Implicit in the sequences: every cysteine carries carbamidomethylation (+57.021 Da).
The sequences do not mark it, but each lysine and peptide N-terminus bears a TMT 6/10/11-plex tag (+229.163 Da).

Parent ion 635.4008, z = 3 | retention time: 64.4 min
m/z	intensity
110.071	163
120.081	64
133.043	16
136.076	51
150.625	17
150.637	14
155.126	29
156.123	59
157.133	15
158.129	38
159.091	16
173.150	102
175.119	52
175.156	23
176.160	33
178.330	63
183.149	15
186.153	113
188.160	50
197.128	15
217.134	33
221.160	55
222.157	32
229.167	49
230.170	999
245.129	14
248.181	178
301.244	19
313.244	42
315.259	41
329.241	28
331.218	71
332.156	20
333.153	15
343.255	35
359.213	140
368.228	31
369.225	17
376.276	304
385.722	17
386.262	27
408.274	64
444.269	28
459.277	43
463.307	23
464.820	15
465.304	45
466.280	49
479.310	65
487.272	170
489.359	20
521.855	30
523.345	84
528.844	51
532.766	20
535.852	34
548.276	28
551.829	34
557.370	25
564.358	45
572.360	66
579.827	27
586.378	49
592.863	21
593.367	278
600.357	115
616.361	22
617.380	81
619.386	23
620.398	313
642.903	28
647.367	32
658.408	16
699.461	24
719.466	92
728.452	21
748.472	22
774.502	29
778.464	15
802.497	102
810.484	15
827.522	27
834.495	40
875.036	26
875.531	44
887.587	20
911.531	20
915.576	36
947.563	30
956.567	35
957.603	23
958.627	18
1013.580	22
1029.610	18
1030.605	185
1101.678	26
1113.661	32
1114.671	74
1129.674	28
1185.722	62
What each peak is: 230.170 -> tag ion, 620.398 -> y3, 376.276 -> y1, 593.367 -> b6^2, 487.272 -> b2, 359.213 -> b1, 600.357 -> b3, 719.466 -> y4, 523.345 -> y2, 331.218 -> a1, 572.360 -> a3, 479.310 -> b4^2, 120.081 -> immonium F, 1185.722 -> b6, 586.378 -> int. KID, 459.277 -> a2, 834.495 -> y5, 535.852 -> b5^2, 642.903 -> b7^2, 699.461 -> int. LKID
Best hit: EQLKIDVPFK
Chance of being right: 99%
Modified residues: only the fixed ones
Chemical formula: C81[13C]12H153N16[15N]3O22
Calculated monoisotopic mass: 1903.1751 Da
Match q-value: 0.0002
Protein: Titin (TTN, Q8WZ42)
Neutral mass: 1903.181 Da
Order taken from the database: none

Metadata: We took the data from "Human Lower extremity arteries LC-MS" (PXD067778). The analysed material came from Homo sapiens. The sample: material: lower extremity artery. Protein digestion was performed with trypsin. The spectra come from TripleTOF 5600, and fragmentation was by HCD.